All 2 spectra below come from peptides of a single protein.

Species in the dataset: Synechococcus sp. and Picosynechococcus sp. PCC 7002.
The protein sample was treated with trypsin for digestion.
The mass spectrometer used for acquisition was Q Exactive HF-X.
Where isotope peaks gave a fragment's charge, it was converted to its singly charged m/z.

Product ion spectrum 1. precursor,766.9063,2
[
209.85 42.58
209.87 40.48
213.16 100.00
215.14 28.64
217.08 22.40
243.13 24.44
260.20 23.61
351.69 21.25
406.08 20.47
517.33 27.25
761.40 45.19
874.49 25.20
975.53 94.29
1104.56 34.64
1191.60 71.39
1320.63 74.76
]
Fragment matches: y2 = 260.20 | y5 = 517.33 | y7 = 761.40 | y8 = 874.49 | y9 = 975.53 | y10 = 1104.56 | y11 = 1191.60 | y12 = 1320.63 | b2 = 213.16 | internal TL = 215.14 | internal ES = 217.08 | internal LE = 243.13
Peptide call: VLESETLEDGSILK
Confidence: 99%

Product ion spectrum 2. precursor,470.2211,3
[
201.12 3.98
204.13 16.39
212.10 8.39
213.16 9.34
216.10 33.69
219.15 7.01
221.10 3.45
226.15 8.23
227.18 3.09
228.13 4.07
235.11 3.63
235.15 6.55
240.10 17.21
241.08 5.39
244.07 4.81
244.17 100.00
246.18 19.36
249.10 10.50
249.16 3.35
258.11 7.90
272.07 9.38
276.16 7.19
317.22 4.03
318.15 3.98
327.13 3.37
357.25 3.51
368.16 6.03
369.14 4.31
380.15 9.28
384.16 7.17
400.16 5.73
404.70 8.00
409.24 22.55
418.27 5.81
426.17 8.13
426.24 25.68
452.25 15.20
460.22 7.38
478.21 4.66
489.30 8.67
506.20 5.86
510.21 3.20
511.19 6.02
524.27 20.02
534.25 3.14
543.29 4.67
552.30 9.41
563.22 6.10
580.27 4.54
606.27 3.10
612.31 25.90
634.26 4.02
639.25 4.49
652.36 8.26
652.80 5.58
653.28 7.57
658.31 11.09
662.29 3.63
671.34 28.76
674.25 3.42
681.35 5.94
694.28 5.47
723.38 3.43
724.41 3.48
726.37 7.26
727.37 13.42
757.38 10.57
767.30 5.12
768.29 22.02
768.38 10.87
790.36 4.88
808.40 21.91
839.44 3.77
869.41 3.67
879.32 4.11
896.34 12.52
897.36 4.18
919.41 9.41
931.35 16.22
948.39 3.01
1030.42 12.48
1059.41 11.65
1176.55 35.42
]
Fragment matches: y2 = 246.18 | y3 = 409.24 | y5 = 671.34 | y6 = 808.40 | y6++ = 404.70 | b2 = 216.10 | y7-NH3++ = 460.22 | y10-NH3++ = 652.80 | b3-NH3 = 327.13 | internal HFD = 400.16 | internal FDY = 426.17 | internal HFDY = 563.22
Peptide call: SQQEQHFDYVK
Confidence: 99%

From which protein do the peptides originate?
DNA-directed RNA polymerase subunit gamma (rpoC1, Q55085, Picosynechococcus sp.).

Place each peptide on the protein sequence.
SQQEQHFDYVK (3-13), VLESETLEDGSILK (573-586).

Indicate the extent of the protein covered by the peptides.
25 of 636 residues; coverage 4%.